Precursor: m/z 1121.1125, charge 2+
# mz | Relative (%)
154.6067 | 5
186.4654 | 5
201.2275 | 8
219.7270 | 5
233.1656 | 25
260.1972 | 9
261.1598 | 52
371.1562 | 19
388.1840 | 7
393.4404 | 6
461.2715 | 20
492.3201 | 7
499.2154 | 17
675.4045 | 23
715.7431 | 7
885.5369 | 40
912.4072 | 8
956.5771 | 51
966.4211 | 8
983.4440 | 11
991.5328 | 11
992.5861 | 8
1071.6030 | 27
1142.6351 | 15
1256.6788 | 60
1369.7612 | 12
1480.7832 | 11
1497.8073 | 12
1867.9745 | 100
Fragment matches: 260.1972 [y2+], 461.2715 [y4+], 675.4045 [y6+], 885.5369 [y8+], 956.5771 [y9+], 1071.6030 [y10+], 1142.6351 [y11+], 1256.6788 [y12+], 1369.7612 [y13+], 1497.8073 [y14+], 1867.9745 [y18+], 261.1598 [b2+], 1480.7832 [y14-NH3+], 233.1656 [a2+], 371.1562 [internal PASD], 499.2154 [internal PASDQ]
Interpretation: FLLPASDQLNADAPITLNSLK, 0.99
Modified residues: none
Molecular formula: C101H165N25O32
Theoretical neutral mass: 2240.2052 Da
Cleavages seen: 12 of 20
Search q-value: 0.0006
Measured neutral mass: 2240.210 Da

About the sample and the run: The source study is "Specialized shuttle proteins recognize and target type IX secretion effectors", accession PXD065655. The sample derives from Flavobacterium johnsoniae. Sample conditions: strain: CJ1827 (streptomycin-resistant derivative of ATCC 17061); material: cell lysate; medium: Casitone Yeast Extract (CYE); extract: anti-GFP co-immunoprecipitation after DSSO cross-linking. Digestion of the proteins employed trypsin. The mass spectrometer was Q Exactive Plus. Processing: isotope clusters collapsed and converted to charge 1; other peaks left as measured.